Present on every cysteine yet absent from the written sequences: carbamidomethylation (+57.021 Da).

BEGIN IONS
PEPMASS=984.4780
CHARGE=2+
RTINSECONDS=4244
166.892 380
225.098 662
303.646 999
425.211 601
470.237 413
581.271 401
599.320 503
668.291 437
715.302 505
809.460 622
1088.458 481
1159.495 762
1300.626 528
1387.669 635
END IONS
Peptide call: LDSHQSASFDAPIFYAAK
Match probability: 0.90
Calculated monoisotopic mass: 1966.9425 Da
Precursor mass error: -0.5 ppm
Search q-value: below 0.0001
Precursor neutral mass: 1966.941 Da
Residues the ladder does not order: L1-Q5, A7-D10, P12-I13, F14-K18
Fragment ions: 225.098 is SH internal, 581.271 is b_5+, 599.320 is y_5+, 668.291 is b_6+, 809.460 is y_7+, 1088.458 is b_10+, 1159.495 is b_11+, 1300.626 is y_12+, 1387.669 is y_13+

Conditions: Origin (species): Streptococcus mutans serotype C. Conditions of this sample: material: cytoplasmic membrane; medium: Terleckyj defined medium; genotype: srtA deletion. Enzyme used for proteolysis: trypsin. Measured on Q Exactive HF.